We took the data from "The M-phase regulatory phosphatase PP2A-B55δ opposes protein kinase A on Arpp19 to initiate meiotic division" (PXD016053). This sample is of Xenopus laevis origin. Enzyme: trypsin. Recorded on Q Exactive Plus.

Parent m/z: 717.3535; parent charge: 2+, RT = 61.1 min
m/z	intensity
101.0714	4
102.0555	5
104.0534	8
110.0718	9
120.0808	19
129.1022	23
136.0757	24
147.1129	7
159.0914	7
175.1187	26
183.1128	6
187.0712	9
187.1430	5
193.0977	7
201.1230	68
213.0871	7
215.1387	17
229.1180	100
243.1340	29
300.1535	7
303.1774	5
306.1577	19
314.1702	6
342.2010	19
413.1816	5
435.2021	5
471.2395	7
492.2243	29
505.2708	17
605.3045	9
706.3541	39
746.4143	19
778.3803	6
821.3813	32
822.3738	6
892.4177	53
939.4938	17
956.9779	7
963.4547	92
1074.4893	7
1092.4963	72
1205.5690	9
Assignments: Imm-E (102.0555); Imm-M (104.0534); y1 (175.1187); internal AD (187.0712); internal TI-CO (187.1430); a2 (201.1230); internal TI (215.1387); b2 (229.1180); internal IE (243.1340); internal IGE (300.1535); y2 (306.1577); internal IEA (314.1702); b3 (342.2010); y3 (435.2021); b4 (471.2395); y4 (492.2243); y5 (605.3045); y6 (706.3541); y7 (821.3813); y8 (892.4177); y9 (963.4547); y10-H2O (1074.4893); y10 (1092.4963)
Proposed peptides: {"DLIEAADTIGEMR": "99%"}
Modifications: none
Theoretical neutral mass: 1432.6868 Da
Precursor error: +3.9 ppm
Intensity explained: 76%
Bonds covered: 11 of 12
Source protein: Conserved oligomeric Golgi complex subunit 1 (cog1.S, A0A1L8EM47)
Protein positions: 53-65
Species: Xenopus laevis
Order taken from the database: D1-L2